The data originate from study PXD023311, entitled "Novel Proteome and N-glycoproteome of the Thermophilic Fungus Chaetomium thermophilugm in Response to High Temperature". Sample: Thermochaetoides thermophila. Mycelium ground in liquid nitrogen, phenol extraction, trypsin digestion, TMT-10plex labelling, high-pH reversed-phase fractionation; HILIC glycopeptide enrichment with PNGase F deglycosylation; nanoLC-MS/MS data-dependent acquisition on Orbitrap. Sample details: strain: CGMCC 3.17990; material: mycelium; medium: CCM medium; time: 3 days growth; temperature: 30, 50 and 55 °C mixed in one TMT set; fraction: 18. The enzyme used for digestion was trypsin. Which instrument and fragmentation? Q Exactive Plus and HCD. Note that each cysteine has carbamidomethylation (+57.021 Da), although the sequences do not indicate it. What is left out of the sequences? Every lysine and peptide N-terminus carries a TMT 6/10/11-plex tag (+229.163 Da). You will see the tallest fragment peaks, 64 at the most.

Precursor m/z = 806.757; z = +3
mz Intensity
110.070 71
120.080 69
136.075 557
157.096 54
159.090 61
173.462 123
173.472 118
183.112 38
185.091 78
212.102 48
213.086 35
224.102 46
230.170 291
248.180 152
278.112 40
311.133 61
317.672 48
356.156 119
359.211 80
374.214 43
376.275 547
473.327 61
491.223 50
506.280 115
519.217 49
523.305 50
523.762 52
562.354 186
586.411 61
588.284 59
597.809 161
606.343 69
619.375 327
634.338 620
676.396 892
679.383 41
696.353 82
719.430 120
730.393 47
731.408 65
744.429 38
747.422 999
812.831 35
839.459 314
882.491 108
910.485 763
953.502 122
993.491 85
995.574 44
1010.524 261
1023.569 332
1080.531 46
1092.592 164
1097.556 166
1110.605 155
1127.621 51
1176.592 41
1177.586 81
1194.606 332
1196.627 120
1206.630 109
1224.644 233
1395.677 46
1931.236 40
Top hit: EFQLYLSNPSGNYGGWK
Probability: 99%
Modified residues: only the fixed ones | Explained intensity: 85% | Backbone bonds with an ion: 16 of 16 | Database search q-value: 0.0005 | From protein: Proteasome subunit alpha type (CTHT_0064110, G0SEK9) | Organism: Chaetomium thermophilum | Measured neutral mass: 2417.249 Da
Assigned peaks: y1 376.28 | y2 562.35 | y3 619.38 | y4 676.40 | y5 839.46 | y6 953.50 | y7 1010.52 | y8 1097.56 | y9 1194.61 | y9^2 597.81 | y11 1395.68 | b1 359.21 | b2 506.28 | b3 634.34 | b4 747.42 | b5 910.49 | b6 1023.57 | b7 1110.61 | b8 1224.64 | y7-NH3 993.49 | y8-NH3 1080.53 | y9-H2O 1176.59 | y9-NH3 1177.59 | b4-NH3 730.39 | b7-H2O 1092.59 | b8-H2O 1206.63 | a3 606.34 | a4 719.43 | a5 882.49 | a6 995.57 | int. PS-CO 157.10 | int. PS 185.09 | int. NP 212.10 | int. NY 278.11 | int. NPSG 356.16 | int. PSGNY 519.22 | F immonium 120.08 | Y immonium 136.08 | W immonium 159.09 | whole tag 230.17